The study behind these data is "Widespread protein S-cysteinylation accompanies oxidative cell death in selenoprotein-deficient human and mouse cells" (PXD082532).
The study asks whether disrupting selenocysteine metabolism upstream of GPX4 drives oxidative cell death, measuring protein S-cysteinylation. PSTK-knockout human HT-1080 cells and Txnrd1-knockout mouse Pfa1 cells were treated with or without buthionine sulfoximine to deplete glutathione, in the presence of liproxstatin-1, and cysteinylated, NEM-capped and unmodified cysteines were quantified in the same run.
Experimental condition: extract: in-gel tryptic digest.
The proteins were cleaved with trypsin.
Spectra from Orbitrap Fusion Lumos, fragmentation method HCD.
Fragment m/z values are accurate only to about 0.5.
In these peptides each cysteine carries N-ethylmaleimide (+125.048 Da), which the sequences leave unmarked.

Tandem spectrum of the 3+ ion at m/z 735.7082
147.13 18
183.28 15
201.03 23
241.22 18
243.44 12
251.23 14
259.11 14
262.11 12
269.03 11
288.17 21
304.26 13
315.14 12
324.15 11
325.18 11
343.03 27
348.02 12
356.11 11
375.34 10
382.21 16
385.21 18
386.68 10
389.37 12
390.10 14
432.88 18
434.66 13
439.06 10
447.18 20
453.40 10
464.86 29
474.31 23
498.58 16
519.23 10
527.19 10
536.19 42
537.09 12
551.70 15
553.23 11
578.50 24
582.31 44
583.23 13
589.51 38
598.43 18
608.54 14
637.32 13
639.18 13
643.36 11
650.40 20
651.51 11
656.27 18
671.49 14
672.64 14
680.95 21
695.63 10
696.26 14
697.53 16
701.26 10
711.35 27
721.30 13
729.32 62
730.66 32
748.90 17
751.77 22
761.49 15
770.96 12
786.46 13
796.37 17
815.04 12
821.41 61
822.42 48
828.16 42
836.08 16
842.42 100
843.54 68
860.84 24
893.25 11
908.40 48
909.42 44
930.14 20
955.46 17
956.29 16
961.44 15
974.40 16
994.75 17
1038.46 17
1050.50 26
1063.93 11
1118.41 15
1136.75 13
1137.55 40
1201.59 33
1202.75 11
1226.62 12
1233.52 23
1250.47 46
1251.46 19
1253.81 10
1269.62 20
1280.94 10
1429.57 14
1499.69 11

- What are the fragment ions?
  147.13 -> y1 | 536.19 -> y4 | 325.18 -> y5 2+ | 821.41 -> y7 | 908.40 -> y8 | 1250.47 -> y10 | 382.21 -> b3 | 582.31 -> b5 | 729.32 -> b6 | 842.42 -> b7 | 955.46 -> b8 | 721.30 -> b12 2+ | 259.11 -> y2-NH3 | 519.23 -> y4-NH3 | 1233.52 -> y10-NH3 | 711.35 -> b6-H2O | 537.09 -> y4 M+1 | 583.23 -> b5 M+1 | 843.54 -> b7 M+1 | 1251.46 -> y10 M+1

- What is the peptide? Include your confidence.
  MIHSLFLINCSGDIFLEK (very strong)

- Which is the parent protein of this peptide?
  AP-3 complex subunit mu-1 (AP3M1, Q9Y2T2, Homo sapiens), residues 1 to 18; number of other genes with the same peptide: 1.

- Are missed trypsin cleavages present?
  Zero missed sites.